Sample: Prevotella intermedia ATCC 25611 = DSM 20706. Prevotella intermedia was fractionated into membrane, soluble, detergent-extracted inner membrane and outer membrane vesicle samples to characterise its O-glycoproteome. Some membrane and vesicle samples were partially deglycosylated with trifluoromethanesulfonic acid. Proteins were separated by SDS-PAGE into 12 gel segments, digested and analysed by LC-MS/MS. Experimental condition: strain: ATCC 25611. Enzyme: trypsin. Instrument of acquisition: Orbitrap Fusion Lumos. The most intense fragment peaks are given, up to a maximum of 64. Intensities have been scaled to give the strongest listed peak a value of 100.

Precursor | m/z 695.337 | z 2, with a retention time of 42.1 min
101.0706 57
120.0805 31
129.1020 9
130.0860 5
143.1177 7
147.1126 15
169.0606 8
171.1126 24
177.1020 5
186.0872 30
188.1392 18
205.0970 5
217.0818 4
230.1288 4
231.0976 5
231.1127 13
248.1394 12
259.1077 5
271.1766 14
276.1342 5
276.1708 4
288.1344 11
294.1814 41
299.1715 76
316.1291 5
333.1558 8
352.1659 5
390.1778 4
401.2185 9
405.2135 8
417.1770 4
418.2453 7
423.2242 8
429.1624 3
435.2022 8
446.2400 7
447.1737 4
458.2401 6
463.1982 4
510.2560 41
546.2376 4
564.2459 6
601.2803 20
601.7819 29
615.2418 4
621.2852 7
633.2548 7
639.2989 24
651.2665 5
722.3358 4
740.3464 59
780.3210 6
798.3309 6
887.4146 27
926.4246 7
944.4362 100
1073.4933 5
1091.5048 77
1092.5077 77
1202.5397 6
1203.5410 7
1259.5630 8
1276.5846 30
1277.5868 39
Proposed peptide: IGQFGFTESEFK
ID confidence: high, 99%
Other possibilities: none close
Mods: none
Molecular formula: C65H92N14O20
Monoisotopic mass: 1388.6612 Da
Precursor neutral mass: 1388.659 Da
Stretches of unproven order: none
Ions assigned:
147.1126: y1
294.1814: y2
423.2242: y3
510.2560: y4
639.2989: y5
740.3464: y6
887.4146: y7
944.4362: y8
1091.5048: y9
1276.5846: y11
171.1126: b2
299.1715: b3
446.2400: b4
129.1020: y1-18
130.0860: y1-17
276.1708: y2-18
405.2135: y3-18
621.2852: y5-18
722.3358: y6-18
435.2022: y7-18^2+
926.4246: y8-18
1073.4933: y9-18
1202.5397: y10-17
601.2803: y10-18^2+
1259.5630: y11-17
143.1177: a2
271.1766: a3
418.2453: a4
177.1020: internal-FG-28
186.0872: internal-GQ
205.0970: internal-FG
217.0818: internal-ES
231.0976: internal-TE
248.1394: internal-QF-28
276.1342: internal-QF
333.1558: internal-GQF
352.1659: internal-FGF
390.1778: internal-GQFG
447.1737: internal-TESE
101.0706: Q immonium
120.0805: F immonium
601.7819: y10-18^2+ isotope
1092.5077: y9 isotope
1203.5410: y10-17 isotope
1277.5868: y11 isotope